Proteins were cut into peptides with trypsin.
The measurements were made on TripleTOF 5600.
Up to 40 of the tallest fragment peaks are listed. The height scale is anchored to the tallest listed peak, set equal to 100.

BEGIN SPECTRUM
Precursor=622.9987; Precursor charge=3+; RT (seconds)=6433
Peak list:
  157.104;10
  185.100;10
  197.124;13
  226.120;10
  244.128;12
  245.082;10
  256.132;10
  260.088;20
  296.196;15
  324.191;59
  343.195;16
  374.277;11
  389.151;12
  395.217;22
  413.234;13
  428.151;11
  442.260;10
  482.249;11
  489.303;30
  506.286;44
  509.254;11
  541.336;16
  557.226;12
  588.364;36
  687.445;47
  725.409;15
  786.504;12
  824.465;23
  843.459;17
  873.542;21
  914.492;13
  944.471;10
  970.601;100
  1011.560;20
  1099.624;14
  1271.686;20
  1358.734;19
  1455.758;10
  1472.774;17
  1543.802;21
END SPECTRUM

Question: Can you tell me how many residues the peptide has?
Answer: The peptide has 18 residues.

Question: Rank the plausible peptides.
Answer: (-17.03)-QIVANSGDEPSVVVDKVK
Probability: 0.99
Runners-up: -

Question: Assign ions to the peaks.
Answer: 970.601 = y9; 324.191 = b3; 687.445 = y6; 588.364 = y5; 489.303 = y4; 1543.802 = y15; 873.542 = y8; 260.088 = SGD internal; 1271.686 = y12; 1358.734 = y13; 1472.774 = y14; 296.196 = a3; 1099.624 = y10; 786.504 = y7; 244.128 = DK internal; 374.277 = y3; 1455.758 = y14-NH3